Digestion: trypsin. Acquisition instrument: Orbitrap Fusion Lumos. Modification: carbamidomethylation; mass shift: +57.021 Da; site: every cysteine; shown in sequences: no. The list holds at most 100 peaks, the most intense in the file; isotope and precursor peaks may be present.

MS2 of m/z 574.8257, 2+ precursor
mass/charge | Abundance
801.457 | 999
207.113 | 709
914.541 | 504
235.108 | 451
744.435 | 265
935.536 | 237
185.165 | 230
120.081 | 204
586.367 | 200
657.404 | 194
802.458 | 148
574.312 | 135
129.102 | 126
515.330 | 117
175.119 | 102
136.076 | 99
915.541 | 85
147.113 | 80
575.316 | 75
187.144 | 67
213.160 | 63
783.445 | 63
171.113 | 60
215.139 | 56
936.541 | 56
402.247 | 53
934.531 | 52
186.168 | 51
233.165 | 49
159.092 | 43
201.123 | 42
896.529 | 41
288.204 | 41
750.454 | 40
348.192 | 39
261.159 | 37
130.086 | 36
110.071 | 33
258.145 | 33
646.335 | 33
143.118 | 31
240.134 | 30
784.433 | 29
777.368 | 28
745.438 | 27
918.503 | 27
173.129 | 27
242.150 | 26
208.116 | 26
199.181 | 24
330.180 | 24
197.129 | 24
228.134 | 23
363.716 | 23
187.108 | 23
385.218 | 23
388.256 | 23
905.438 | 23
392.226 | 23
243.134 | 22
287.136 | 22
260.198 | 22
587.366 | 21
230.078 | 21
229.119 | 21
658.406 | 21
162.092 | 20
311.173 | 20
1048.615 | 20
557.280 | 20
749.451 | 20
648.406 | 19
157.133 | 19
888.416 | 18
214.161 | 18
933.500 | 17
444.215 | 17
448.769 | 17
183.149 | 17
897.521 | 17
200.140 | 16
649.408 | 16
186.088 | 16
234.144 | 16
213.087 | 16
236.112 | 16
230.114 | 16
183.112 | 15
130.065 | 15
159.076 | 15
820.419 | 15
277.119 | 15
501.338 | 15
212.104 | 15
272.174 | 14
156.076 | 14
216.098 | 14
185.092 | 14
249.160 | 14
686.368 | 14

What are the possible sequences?
SFLGSAALNIR (confidence 0.99)

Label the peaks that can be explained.
Imm-F = 120.081 | internal LG-CO = 143.118 | internal SA = 159.076 | internal LG = 171.113 | y(1)+ = 175.119 | internal LN-CO = 200.140 | a(2)+ = 207.113 | a(2)+ 13C = 208.116 | internal SAA-H2O = 212.104 | internal GSA = 216.098 | internal LN = 228.134 | internal SAA = 230.114 | internal FL-CO = 233.165 | b(2)+ = 235.108 | b(2)+ 13C = 236.112 | internal LGS-H2O = 240.134 | internal LGS = 258.145 | internal FL = 261.159 | internal GSAA = 287.136 | y(2)+ = 288.204 | b(3)-H2O+ = 330.180 | b(3)+ = 348.192 | y(7)-H2O++ = 363.716 | y(3)-NH3+ = 385.218 | y(8)-H2O++ = 392.226 | y(3)+ = 402.247 | y(9)-H2O++ = 448.769 | y(4)+ = 515.330 | y(5)+ = 586.367 | y(5)+ 13C = 587.366 | y(6)+ = 657.404 | y(6)+ 13C = 658.406 | y(7)+ = 744.435 | y(7)+ 13C = 745.438 | y(8)-H2O+ = 783.445 | y(8)-NH3+ = 784.433 | y(8)+ = 801.457 | y(8)+ 13C = 802.458 | y(9)-H2O+ = 896.529 | y(9)+ = 914.541 | y(9)+ 13C = 915.541

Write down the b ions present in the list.
b2 and b3.